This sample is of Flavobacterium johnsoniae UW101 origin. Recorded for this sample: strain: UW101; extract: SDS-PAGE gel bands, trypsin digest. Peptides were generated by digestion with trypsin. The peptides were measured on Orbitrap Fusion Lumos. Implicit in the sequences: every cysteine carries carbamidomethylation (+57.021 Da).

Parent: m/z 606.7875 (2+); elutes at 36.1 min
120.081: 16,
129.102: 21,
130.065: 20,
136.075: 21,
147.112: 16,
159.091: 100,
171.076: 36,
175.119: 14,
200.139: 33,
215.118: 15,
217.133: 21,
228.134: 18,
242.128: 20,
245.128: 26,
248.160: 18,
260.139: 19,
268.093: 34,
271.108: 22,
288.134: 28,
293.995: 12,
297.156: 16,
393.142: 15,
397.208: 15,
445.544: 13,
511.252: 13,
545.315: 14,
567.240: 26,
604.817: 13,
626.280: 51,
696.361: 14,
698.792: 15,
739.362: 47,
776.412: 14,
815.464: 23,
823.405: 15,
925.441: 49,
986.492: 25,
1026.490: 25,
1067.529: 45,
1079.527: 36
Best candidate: WTWIDNYSK
Estimated probability: 0.99
Runners-up: none
Molecular formula: C58H77N13O16 | Monoisotopic mass: 1211.5611 Da | Error: -0.6 ppm | Explained intensity: 42% | Bonds covered: 7 of 8 | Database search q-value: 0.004 | Source protein: YD repeat protein (Fjoh_0606, A5FMC0) | Position in protein: 250-258 | Taxon: Flavobacterium johnsoniae | Termini: one end was not made by the enzyme | Stretches of unproven order: Y7-S8
Labelled peaks: y1-H2O (129.10) | Imm-Y (136.08) | y1 (147.11) | Imm-W (159.09) | a2 (260.14) | b2 (288.13) | int(DNY) (393.14) | y3 (397.21) | y4 (511.25) | y5 (626.28) | y6 (739.36) | y7 (925.44) | y8 (1026.49)